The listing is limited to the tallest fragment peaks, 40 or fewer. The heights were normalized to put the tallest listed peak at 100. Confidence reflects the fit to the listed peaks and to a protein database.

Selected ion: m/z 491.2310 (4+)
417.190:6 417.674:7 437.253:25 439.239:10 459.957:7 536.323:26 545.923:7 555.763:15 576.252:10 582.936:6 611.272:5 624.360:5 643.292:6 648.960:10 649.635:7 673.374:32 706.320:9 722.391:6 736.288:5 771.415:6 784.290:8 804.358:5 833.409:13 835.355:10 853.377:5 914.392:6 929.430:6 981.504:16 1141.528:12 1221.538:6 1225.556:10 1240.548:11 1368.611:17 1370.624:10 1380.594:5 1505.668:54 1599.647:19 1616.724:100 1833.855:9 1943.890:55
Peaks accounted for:
y3: 437.253
b4-H2O: 439.239
y4: 536.323
y8++: 555.763
y13+++: 582.936
y9-H2O++: 611.272
y5: 673.374
b6-NH3: 706.320
y6: 833.409
b7-NH3: 835.355
y9-H2O: 1221.538
y10: 1368.611
y11: 1505.668
y12-NH3: 1616.724
y14: 1833.855
Proposed peptide: QSIQHEEYNC[Carbamidomethyl]HVYVR, confident
Elemental formula: C84H124N26O27S
Calculated mass: 1960.8850 Da
Precursor error: +5.0 ppm
Bond coverage: 9 of 14
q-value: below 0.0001
From protein: Synaptobrevin protein (AM587_10014908, W2HFU5)
Protein positions: 59-73
Species: Phytophthora nicotianae
Neutral mass: 1960.895 Da

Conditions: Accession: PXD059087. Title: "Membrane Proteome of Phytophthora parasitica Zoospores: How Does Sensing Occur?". Source organism: Phytophthora nicotianae. Sample conditions: material: zoospore flagella membrane fraction; time: zoospore stage; medium: V8 liquid medium, then 2% water agar for 7 days, zoospores released in water; extract: membrane-enriched (Mem-PER), SDS-PAGE gel band in-gel tryptic digest. Proteins were digested with trypsin. Run on timsTOF Pro.